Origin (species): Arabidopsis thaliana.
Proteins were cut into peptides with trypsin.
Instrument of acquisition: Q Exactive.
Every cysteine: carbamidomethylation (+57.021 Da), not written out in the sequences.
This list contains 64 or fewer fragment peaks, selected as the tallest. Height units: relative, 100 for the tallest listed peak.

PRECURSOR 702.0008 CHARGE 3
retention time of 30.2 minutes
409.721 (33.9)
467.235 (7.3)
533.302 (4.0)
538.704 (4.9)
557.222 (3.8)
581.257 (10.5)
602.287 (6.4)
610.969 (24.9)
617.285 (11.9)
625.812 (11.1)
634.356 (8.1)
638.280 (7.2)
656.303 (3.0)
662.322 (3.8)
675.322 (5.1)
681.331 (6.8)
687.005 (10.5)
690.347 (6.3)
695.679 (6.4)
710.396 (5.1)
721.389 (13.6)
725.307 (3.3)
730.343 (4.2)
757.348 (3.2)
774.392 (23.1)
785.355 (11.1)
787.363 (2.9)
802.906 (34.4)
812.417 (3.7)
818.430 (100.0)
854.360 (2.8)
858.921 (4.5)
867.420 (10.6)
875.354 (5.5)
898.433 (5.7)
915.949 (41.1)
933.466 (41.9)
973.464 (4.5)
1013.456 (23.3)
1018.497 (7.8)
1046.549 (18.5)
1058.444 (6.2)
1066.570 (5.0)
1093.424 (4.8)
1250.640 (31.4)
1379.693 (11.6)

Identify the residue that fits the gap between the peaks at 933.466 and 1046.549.
The gap comes to 113.083. The residue that fits is leucine or isoleucine (L/I), residue mass 113.084.

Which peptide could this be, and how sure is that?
{"TGDPEGPAEGFIDPSTEKTR": "99%"}

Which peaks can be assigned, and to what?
[(818.430, "y7"), (933.466, "y8"), (915.949, "y17^2"), (802.906, "y15^2"), (409.721, "y7^2"), (1250.640, "y11"), (610.969, "y17^3"), (774.392, "y14^2"), (1046.549, "y9"), (721.389, "y6"), (1379.693, "y12"), (867.420, "y16^2"), (581.257, "internal-PEGPAE"), (634.356, "y5"), (467.235, "y8^2"), (681.331, "y12-H2O^2"), (690.347, "y12^2"), (1058.444, "b11"), (973.464, "y18^2"), (858.921, "y16-NH3^2"), (533.302, "y4"), (557.222, "b6"), (725.307, "b8"), (854.360, "b9")]